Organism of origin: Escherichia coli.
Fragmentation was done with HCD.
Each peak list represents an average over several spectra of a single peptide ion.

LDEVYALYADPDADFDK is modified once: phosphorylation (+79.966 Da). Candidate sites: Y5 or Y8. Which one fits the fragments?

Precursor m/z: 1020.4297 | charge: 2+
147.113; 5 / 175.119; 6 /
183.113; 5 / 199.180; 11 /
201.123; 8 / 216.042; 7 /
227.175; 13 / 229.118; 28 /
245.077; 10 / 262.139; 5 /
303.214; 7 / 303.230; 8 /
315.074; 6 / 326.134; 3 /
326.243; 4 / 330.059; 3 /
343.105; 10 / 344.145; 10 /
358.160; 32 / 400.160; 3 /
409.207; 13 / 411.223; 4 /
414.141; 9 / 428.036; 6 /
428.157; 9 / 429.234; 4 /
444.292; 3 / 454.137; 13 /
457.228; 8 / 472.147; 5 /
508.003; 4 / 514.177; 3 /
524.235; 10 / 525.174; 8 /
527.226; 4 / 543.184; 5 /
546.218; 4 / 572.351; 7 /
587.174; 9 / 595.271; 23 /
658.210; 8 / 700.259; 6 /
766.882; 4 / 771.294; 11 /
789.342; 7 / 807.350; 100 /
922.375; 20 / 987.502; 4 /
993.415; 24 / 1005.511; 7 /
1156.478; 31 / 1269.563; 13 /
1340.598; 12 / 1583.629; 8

The modification is assigned to Y5: LDEVY[+79.9663]ALYADPDADFDK. Modification at Y5 explains y10 at 1156.478, y11 at 1269.563 and y12 at 1340.598; modification at Y8 does not.

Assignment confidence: near certain
Matched peaks: 147.11 y1, 262.14 y2, 409.21 y3, 524.24 y4, 595.27 y5, 807.35 y7, 922.38 y8, 993.42 y9, 1156.48 y10, 1269.56 y11, 1340.60 y12, 1583.63 y13, 229.12 b2, 358.16 b3, 457.23 b4, 700.26 b5, 771.29 b6, 789.34 y7-H2O, 201.12 a2, 429.23 a4, 245.08 int(DE), 315.07 int(Y[+79.9663]A), 326.13 int(DEV-H2O), 343.11 int(VY[+79.9663]), 344.15 int(DEV), 414.14 int(VY[+79.9663]A), 428.16 int(Y[+79.9663]AL), 454.14 int(EVY[+79.9663]-H2O), 472.15 int(EVY[+79.9663]), 527.23 int(VY[+79.9663]AL), 543.18 int(EVY[+79.9663]A), 546.22 int(PDADF), 587.17 int(DEVY[+79.9663]), 216.04 immonium Y(ph)